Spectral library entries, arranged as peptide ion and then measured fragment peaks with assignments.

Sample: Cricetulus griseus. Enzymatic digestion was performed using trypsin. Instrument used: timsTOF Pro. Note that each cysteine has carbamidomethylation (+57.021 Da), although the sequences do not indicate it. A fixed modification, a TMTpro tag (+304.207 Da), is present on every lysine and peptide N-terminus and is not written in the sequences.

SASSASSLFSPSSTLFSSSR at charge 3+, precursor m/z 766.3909
120.082	100	Imm-F
139.060	8	?
147.078	17	?
155.084	11	?
157.091	54	?
167.083	17	internal SP-H2O
169.122	11	?
171.080	14	?
173.131	8	?
175.116	15	y1
182.124	4	?
185.092	19	internal SP
187.145	9	internal TL-CO
189.091	4	?
197.130	4	internal TL-H2O
205.106	7	?
214.083	3	?
215.138	4	internal TL
223.178	6	?
229.174	8	?
230.164	4	?
231.123	10	?
251.248	73	?
255.249	74	?
257.255	98	?
259.262	94	?
261.269	83	?
265.284	82	?
315.133	13	?
345.689	13	?
349.184	4	y3
355.159	6	?
365.165	6	?
388.718	3	?
392.245	8	b1
415.199	3	?
436.214	6	y4
442.194	3	?
447.320	3	?
463.281	8	b2
465.328	3	?
475.271	5	?
489.765	4	?
494.836	3	?
517.252	2	?
526.288	2	?
548.360	3	?
549.302	3	?
550.314	10	b3
577.385	3	?
583.279	11	y5
601.338	13	?
605.892	10	?
606.342	3	?
608.348	5	?
619.334	41	b4-H2O
633.352	3	?
635.369	3	?
637.345	31	b4
655.428	4	?
661.374	2	?
680.392	4	a5
690.368	5	b5-H2O
696.368	10	y6
703.435	2	?
706.373	3	?
708.383	29	b5
711.390	3	?
720.351	6	?
732.494	4	?
777.402	29	b6-H2O
795.416	17	b6
797.410	17	y7
816.457	2	?
836.444	2	?
846.426	13	?
854.462	4	?
864.436	68	b7-H2O
878.468	2	?
881.447	3	?
882.447	44	b7
884.452	22	y8
935.478	3	?
966.538	4	?
971.483	23	y9
977.523	8	b8-H2O
995.521	21	b8
997.542	5	?
1024.486	3	?
1050.518	7	y10-H2O
1052.513	3	?
1063.604	10	?
1068.531	82	y10
1070.095	3	?
1137.539	4	y11-H2O
1155.571	27	y11
1281.839	4	?
1302.629	16	y12
1940.055	5	?
2295.329	6	?
Certainty: 0.99

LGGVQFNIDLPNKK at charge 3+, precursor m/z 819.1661
120.082	5	Imm-F
183.130	1	?
186.132	2	?
200.140	2	?
228.136	2	?
231.115	2	?
232.175	1	?
253.244	29	?
255.250	36	?
257.255	38	?
261.270	41	?
265.284	48	?
333.237	1	?
341.219	1	?
390.299	1	a1
418.297	3	b1
451.318	2	y1
457.257	3	?
459.331	3	?
465.348	2	?
475.319	1	b2
532.338	3	b3
631.406	6	b4
759.463	9	b5
883.620	2	y2
906.537	5	b6
933.579	2	?
937.592	1	?
939.599	2	?
1020.581	6	b7
1047.666	1	?
1052.682	1	?
1094.718	18	y4
1133.673	2	b8
1139.149	2	?
1205.804	2	?
1207.802	13	y5
1248.691	5	b9
1322.812	4	y6
1361.776	1	b10
1435.911	2	y7
1549.958	2	y8
1697.019	1	y9
1825.051	2	y10
1981.169	1	y12
2005.163	2	b13
2022.186	2	?
2038.188	3	y13
2150.269	2	?
2223.309	1	?
2226.327	4	?
2280.320	2	?
2283.333	3	?
2294.341	19	?
2297.358	10	?
2299.360	24	?
2301.366	8	?
2322.321	1	?
2326.382	1	?
2437.448	8	?
2453.472	9	?
2455.479	100	precursor
Certainty: 0.99

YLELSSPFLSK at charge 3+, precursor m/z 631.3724
120.082	24	Imm-F
136.076	30	Imm-Y
147.084	4	?
159.094	3	?
166.073	3	?
173.129	5	?
183.111	2	?
185.062	2	?
187.141	2	?
197.123	2	?
202.093	6	?
217.132	6	?
219.142	4	?
220.092	2	?
222.148	3	?
237.089	3	?
253.242	75	?
255.250	85	?
257.258	98	?
259.263	99	?
261.270	100	?
263.278	90	?
267.291	91	?
281.122	1	?
285.219	4	?
288.112	2	?
305.211	2	whole tag
309.166	6	?
313.134	11	?
315.186	9	?
323.225	2	?
333.130	5	?
349.199	6	?
413.141	2	?
415.226	3	?
418.298	3	?
423.168	2	?
432.263	1	?
440.279	5	a1
450.322	1	?
451.323	8	y1
468.275	8	b1
521.346	1	?
522.267	9	?
532.340	1	?
538.350	17	y2
539.362	3	?
541.354	1	?
546.352	2	?
551.347	3	?
564.404	1	?
574.854	1	?
581.358	22	b2
583.359	2	?
591.375	2	?
603.373	7	?
627.362	2	?
633.391	4	?
645.317	2	?
651.435	7	y3
659.035	1	?
664.385	2	?
674.368	2	?
676.429	2	?
678.438	2	?
682.410	4	a3
688.460	2	?
709.409	1	?
710.400	45	b3
720.344	3	?
722.359	4	?
739.422	2	?
750.358	12	?
780.488	2	y4-H2O
786.447	1	?
793.440	2	?
795.488	2	a4
798.497	6	y4
800.505	1	?
822.433	2	?
823.488	8	b4
849.425	3	?
851.434	3	?
879.531	2	?
882.517	2	a5
892.507	6	b5-H2O
895.548	5	y5
905.568	2	?
910.521	4	b5
912.522	3	?
951.571	2	?
961.527	1	?
969.548	1	a6
979.536	3	b6-H2O
981.558	2	?
997.545	3	b6
1009.654	2	?
1123.681	2	?
1137.708	3	?
2320.322	3	?
Certainty: 0.99